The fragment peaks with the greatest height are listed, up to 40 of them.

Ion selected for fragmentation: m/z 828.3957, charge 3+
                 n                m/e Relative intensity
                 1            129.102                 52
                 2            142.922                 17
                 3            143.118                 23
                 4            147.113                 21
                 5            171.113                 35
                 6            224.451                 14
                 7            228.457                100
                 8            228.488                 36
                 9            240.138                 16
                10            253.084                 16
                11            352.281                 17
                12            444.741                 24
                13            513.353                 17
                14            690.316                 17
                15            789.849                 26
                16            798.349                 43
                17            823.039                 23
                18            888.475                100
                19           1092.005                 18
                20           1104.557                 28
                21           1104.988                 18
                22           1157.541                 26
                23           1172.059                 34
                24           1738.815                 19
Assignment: VAMNKEHHNGNFTDPSSVNEKK
Confidence: tentative, 60%
Competing matches: none
Fragment matches: y1-H2O (129.102) | a2 (143.118) | y1 (147.113) | b2 (171.113) | y8(2+) (444.741) | b12(2+) (690.316) | b14-NH3(2+) (789.849) | b14(2+) (798.349) | y8 (888.475) | y10 (1104.557) | b20(2+) (1104.988)

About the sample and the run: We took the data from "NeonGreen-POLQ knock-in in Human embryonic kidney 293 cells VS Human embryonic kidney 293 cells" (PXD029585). Sample: Homo sapiens. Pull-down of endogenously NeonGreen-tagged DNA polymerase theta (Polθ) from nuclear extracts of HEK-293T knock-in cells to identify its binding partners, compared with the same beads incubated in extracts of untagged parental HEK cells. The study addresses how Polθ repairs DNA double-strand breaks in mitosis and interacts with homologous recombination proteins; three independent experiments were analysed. The digesting enzyme was trypsin. Peptides were fragmented with HCD and the spectra were recorded on Orbitrap Exploris 480.